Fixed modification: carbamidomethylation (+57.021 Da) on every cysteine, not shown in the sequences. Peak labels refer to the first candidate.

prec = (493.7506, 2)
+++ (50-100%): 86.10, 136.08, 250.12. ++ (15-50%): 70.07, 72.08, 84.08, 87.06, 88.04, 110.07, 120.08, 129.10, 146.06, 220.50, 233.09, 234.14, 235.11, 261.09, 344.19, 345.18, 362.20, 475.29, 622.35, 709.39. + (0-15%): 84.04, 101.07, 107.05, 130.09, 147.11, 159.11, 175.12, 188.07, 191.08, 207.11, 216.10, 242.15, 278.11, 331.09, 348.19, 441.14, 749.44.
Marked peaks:
147.11 → y1
234.14 → y2
362.20 → y3
475.29 → y4
622.35 → y5
709.39 → y6
278.11 → b2
129.10 → y1-H2O
130.09 → y1-NH3
344.19 → y3-H2O
345.18 → y3-NH3
261.09 → b2-NH3
87.06 → a1
250.12 → a2
207.11 → internal SF-CO
216.10 → internal QS
235.11 → internal SF
242.15 → internal IQ
348.19 → internal SFI
84.04 → imm Q-NH3
84.08 → imm K-NH3
86.10 → imm L/I
101.07 → imm Q
120.08 → imm F
136.08 → imm Y
Suggested sequence: NYSFIQSK
Posterior probability: 0.99
PTMs: none; Molecular formula: C45H67N11O14; Theoretical neutral mass: 985.4869 Da; Intensity explained: 73%; Bond coverage: 6 of 7; Source protein: Uncharacterized membrane protein YGR026W (YGR026W, P53217); Protein's organism: Saccharomyces cerevisiae; Residues the ladder does not order: N1-Y2

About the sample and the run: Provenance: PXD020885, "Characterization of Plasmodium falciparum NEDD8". In terms of species, the sample is from Saccharomyces cerevisiae. Sample conditions: strain: BY4741; material: anti-HA immunoprecipitate of cell lysate; genotype: wild type; treatment: anti-HA immunoprecipitation; medium: YPD; extract: in-gel tryptic digest. Proteins were proteolysed with trypsin. Instrument = Q Exactive HF; fragmentation = HCD.